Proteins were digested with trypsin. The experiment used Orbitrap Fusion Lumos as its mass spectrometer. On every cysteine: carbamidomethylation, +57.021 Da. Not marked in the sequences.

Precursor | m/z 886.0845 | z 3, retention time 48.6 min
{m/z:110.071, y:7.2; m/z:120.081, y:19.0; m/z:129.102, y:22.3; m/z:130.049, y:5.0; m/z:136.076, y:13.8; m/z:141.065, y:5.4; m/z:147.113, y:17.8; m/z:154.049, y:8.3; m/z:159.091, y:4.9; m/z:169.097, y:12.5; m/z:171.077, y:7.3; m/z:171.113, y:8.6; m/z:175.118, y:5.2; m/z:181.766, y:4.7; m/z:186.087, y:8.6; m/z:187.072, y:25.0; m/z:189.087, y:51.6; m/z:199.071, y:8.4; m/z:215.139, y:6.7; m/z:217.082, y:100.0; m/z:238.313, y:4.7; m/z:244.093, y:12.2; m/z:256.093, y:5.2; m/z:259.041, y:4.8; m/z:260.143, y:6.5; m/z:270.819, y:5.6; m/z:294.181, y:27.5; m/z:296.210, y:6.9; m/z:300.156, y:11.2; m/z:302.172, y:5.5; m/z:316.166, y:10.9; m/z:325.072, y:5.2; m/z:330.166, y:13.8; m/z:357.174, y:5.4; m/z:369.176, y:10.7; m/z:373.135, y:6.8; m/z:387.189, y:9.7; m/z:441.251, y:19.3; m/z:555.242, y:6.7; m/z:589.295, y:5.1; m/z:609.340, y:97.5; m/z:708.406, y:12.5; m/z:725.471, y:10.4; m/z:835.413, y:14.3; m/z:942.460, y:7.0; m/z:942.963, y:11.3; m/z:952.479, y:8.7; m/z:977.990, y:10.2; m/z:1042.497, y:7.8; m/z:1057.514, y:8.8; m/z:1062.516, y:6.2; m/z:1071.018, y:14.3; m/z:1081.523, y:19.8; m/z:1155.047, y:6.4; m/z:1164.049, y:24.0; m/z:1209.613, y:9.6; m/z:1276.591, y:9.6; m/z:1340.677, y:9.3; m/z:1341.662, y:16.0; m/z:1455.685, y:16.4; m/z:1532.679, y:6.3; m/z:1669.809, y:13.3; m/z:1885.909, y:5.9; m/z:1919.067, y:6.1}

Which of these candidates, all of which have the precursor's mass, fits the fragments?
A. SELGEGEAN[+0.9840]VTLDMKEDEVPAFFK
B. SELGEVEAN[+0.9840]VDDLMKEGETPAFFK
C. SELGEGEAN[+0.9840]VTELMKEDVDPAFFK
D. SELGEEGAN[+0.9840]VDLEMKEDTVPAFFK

Choice A (SELGEGEAN[+0.9840]VTLDMKEDEVPAFFK).

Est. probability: 95%
Peak assignments: imm F (120.081), y1-H2O (129.102), y1 (147.113), int(PA) (169.097), int(LG) (171.113), int(GE) (187.072), a2 (189.087), b2-H2O (199.071), int(TL) (215.139), b2 (217.082), int(GEG) (244.093), int(MK) (260.143), y2 (294.181), int(ELG) (300.156), a3 (302.172), int(PAF) (316.166), b3 (330.166), int(LGEG) (357.174), b4-H2O (369.176), int(GEGE) (373.135), b4 (387.189), y3 (441.251), b6-H2O (555.242), y5 (609.340), y6 (708.406), y14(2+) (835.413), y16(2+) (942.460), y16(2+) 13C (942.963), y8 (952.479), y17(2+) (977.990), y18(2+) (1042.497), y19(2+) (1071.018), y9 (1081.523), y21-H2O(2+) (1155.047), y21(2+) (1164.049), y10 (1209.613), y23-NH3(2+) (1276.591), y12 (1455.685), y14 (1669.809)